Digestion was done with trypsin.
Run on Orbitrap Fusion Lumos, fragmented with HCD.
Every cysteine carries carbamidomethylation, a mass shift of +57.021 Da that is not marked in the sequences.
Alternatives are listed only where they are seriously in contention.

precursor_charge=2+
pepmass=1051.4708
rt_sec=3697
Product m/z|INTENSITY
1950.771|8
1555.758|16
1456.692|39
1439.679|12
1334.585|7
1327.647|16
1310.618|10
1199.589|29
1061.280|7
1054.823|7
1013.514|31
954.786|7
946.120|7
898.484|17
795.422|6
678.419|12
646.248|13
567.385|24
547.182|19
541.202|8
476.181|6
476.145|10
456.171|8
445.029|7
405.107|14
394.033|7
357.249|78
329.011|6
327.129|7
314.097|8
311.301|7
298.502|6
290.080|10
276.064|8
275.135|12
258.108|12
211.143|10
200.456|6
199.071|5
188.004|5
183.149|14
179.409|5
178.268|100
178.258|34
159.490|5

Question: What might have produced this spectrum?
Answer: AADCEVEQWDSDEPIPIK 99%

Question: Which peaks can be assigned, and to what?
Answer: internal PI-28 183.15 | internal PI 211.14 | b3 258.11 | internal DC 276.06 | internal CE 290.08 | y3 357.25 | internal DCE 405.11 | internal ADCE 476.15 | b5 547.18 | y5 567.39 | b6 646.25 | y6-18 678.42 | y8 898.48 | y9 1013.51 | y10 1199.59 | y11-17 1310.62 | y11 1327.65 | y12 1456.69 | y13 1555.76

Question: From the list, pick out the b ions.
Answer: b3, b5 and b6.